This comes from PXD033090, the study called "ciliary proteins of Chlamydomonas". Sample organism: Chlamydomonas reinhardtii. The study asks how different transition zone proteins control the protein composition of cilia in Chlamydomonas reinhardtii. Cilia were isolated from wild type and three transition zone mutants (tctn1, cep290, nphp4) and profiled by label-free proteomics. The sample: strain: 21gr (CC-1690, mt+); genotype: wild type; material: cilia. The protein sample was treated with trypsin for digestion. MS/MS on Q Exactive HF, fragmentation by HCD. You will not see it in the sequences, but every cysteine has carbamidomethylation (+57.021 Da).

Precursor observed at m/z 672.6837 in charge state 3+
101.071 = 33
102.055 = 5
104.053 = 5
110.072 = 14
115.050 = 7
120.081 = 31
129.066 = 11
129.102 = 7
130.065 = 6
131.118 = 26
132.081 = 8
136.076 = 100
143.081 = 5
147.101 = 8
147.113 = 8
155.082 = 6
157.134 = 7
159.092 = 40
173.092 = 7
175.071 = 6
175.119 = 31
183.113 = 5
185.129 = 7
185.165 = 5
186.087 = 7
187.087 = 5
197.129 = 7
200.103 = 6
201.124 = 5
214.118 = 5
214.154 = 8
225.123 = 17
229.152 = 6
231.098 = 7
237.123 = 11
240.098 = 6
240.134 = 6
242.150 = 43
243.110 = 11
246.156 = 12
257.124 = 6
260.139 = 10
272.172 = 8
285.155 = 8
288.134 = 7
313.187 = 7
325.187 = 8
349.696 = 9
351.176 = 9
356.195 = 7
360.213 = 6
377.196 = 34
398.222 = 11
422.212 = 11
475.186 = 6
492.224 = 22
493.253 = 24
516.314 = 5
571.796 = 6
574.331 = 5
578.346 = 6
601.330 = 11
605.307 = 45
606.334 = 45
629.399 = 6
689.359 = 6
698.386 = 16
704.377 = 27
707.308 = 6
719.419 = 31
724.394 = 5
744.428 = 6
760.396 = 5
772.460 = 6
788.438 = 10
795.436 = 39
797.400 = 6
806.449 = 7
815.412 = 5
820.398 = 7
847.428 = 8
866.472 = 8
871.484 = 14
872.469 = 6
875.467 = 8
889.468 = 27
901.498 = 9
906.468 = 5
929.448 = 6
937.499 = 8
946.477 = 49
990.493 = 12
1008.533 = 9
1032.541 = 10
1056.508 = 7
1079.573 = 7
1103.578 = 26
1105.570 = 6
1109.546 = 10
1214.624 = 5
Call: AAAHAALLSTYGGQVLDMAR, 99%
Modifications: none; Formula: C87H142N26O27S; Theoretical neutral mass: 2015.0258 Da; Mass error: +1.7 ppm; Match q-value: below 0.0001; Source protein: Flagellar associated protein (CHLRE_09g387689v5, A0A2K3DDV4); Location: 1371-1390; Order not fixed by the main ion series: G12-Q14
Fragment annotation: 175.119: y1, 246.156: y2, 377.196: y3, 492.224: y4, 605.307: y5, 704.377: y6, 946.477: y9, 1109.546: y10, 143.081: b2, 214.118: b3, 351.176: b4, 422.212: b5, 493.253: b6, 606.334: b7, 719.419: b8, 360.213: b8(2+), 806.449: b9, 815.412: y7-NH3, 929.448: y9-NH3, 788.438: b9-H2O, 115.050: GG internal, 183.113: LS-H2O internal, 186.087: GQ internal, 201.124: LS internal, 243.110: GGQ internal, 285.155: GQV internal, 101.071: imm Q, 104.053: imm M, 110.072: imm H, 136.076: imm Y
Further peaks fit a co-eluting peptide: LAQMELELIER (2+), giving 185.129: b2, 313.187: b3, 772.460: y6, 901.498: y7, 1032.541: y8